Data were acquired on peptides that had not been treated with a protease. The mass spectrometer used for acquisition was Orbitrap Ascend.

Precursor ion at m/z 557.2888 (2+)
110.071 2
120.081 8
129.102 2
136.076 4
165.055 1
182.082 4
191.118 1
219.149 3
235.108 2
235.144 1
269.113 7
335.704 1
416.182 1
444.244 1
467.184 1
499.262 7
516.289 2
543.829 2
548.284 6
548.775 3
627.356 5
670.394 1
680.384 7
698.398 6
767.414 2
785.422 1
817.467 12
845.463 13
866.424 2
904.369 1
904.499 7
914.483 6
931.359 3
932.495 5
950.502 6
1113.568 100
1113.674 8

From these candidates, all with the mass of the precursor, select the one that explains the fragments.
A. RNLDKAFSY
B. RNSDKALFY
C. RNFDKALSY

(A)
b and y ions matched: 8 for A, 3 for B and 4 for C.

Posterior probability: 0.99
Fragment annotation:
mz,ion
120.081,Imm-F
136.076,Imm-Y
182.082,y1
269.113,y2
416.182,y3
499.262,b4
548.284,precursor-H2O 2+
548.775,precursor-NH3 2+
627.356,b5
680.384,b6-H2O
698.398,b6
817.467,a7
845.463,b7
904.499,a8
914.483,b8-H2O
932.495,b8
1113.568,precursor